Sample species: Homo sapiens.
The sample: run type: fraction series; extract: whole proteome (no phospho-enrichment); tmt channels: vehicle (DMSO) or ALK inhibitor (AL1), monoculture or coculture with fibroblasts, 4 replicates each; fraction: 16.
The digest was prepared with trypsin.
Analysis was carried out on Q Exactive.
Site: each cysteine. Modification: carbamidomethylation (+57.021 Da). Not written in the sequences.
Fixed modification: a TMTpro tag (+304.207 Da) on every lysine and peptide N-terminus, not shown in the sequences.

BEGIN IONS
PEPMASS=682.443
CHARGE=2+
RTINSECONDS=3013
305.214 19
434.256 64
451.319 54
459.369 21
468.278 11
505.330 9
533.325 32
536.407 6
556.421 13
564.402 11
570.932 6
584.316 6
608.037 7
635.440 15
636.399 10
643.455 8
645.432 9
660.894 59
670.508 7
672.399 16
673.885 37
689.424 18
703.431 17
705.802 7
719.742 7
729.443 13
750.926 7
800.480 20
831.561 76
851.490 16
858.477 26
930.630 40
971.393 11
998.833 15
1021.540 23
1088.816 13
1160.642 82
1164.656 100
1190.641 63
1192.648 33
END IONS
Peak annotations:
451.319: y1
564.402: y2
635.440: y3
831.561: y5
930.630: y6
434.256: b1
533.325: b2
729.443: b4
800.480: b5
505.330: a2
305.214: cleaved tag
ID: EVPVAIK
Confidence in the match: 0.95
Modified residues: only the fixed ones
Elemental formula: C51[13C]14H112N10[15N]4O16
Intensity explained: 35%
Cleavages seen: 5 of 6
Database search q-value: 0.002
Protein's organism: Homo sapiens
Residues the ladder does not order: P3-V4